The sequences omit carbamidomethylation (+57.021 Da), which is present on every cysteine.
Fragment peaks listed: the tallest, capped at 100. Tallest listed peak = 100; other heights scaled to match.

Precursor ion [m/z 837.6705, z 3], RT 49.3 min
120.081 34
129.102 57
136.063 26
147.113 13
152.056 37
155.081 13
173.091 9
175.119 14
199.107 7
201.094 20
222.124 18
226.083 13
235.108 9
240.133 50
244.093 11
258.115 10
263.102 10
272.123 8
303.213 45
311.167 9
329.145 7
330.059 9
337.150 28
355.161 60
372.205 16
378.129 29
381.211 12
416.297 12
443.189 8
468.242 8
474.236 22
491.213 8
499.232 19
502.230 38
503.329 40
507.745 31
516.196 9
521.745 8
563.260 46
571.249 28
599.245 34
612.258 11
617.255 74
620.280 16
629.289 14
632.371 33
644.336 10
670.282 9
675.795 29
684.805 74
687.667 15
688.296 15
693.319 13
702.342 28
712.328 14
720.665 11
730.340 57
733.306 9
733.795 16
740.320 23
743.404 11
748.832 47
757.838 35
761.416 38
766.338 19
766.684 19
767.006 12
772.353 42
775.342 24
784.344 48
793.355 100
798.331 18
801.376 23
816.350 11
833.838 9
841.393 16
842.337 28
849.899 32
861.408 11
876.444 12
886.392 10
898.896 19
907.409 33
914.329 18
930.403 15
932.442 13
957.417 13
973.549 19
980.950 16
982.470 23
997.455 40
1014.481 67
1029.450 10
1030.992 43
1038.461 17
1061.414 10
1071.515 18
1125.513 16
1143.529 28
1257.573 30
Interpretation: [Gln->pyro-Glu]-QKDFDIAEQNES[Phospho]S[Phospho]DEESLRK
Reliability: very high
Modifications: cyclisation to pyroglutamate on the N-terminus, phosphorylation on S12 and phosphorylation on S13
Formula: C97H153N27O47P2
Mass error: +0.4 ppm
Share of listed intensity explained: 39%
Protein match: DnaJ homolog subfamily C member 1 (DNAJC1, Q96KC8)
Residues: 468-487
Organism: Homo sapiens
Measured neutral mass: 2509.990 Da
Ion assignments:
617.26	b5
355.16	b3
129.10	y1-H2O
730.34	b6
240.13	b2
784.34	b7-NH3
303.21	y2
503.33	y4
502.23	b4
761.42	y6
120.08	immonium F
599.25	b5-H2O
632.37	y5
378.13	internal DFD
842.34	y14-H3PO4++
337.15	b3-H2O
702.34	a6
801.38	b7
474.24	a4
898.90	y15-H3PO4++
222.12	b2-H2O
372.21	y6-H2O++
712.33	b6-H2O
147.11	y1
381.21	y6++
876.44	y7
416.30	y3
743.40	y6-H2O
491.21	internal DFDI
443.19	internal AEQN
329.15	internal AEQ

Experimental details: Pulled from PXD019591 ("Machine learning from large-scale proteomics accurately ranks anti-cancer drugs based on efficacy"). The sample under study is from Homo sapiens. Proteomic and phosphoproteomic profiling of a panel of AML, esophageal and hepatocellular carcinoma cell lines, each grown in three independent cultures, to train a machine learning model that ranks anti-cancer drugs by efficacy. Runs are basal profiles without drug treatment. The sample: material: cancer cell line. The digesting enzyme was trypsin. Mass spectrometer used: Q Exactive Plus.